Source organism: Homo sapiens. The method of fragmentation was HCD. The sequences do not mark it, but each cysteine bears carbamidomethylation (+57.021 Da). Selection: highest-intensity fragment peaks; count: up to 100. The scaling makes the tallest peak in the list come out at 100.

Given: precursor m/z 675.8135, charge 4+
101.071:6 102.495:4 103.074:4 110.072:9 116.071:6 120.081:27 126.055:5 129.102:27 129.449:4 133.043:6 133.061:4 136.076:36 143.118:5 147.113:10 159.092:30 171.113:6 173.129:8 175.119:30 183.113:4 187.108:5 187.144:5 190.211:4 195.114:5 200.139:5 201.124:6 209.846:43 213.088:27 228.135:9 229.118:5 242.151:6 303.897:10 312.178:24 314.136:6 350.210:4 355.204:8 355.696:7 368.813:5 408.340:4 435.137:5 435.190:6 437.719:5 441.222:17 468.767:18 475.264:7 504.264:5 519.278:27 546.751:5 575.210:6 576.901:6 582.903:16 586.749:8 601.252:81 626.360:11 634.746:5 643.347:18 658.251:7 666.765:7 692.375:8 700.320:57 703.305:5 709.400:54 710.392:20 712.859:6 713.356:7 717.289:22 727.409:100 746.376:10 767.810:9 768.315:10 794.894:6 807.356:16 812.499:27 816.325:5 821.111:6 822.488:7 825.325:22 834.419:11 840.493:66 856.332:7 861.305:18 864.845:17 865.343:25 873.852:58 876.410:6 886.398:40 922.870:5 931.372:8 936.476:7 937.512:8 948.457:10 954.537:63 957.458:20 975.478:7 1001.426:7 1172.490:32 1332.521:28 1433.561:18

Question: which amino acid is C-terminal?
Residue: arginine (R).

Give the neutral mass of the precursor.
2699.225 Da, obtained as 4 × (m/z − 1.00728).

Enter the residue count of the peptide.
It contains 23 residues.

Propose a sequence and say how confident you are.
  GVIKEVTINPDTTCGNDWVCEHR - highly likely

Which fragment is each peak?
110.072	imm. H
129.102	a2
133.043	imm. C(cam)
159.092	imm. W
175.119	y1
312.178	y2
314.136	internal PDT
435.190	y6-NH3++
441.222	y3
575.210	internal PDTTC
582.903	y14+++
586.749	y9++
601.252	y4
658.251	y10-NH3++
666.765	y10++
700.320	y5
717.289	y11++
767.810	y12++
768.315	y12++ M+1
816.325	y13-H2O++
825.325	y13++
864.845	y14-H2O++
865.343	y14-NH3++
873.852	y14++
886.398	y6
1001.426	y7
1172.490	y9
1332.521	y10
1433.561	y11

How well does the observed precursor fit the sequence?
Calc. m/z 675.8181, error -6.8 ppm.

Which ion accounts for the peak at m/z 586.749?
Peak at m/z 586.749, assigned y9++: the last 9 residues (GNDWVCEHR), charge 2+.

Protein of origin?
Pancreatic alpha-amylase (AMY2A, P04746), residues 380 to 402 (other genes whose proteins hold it: 1).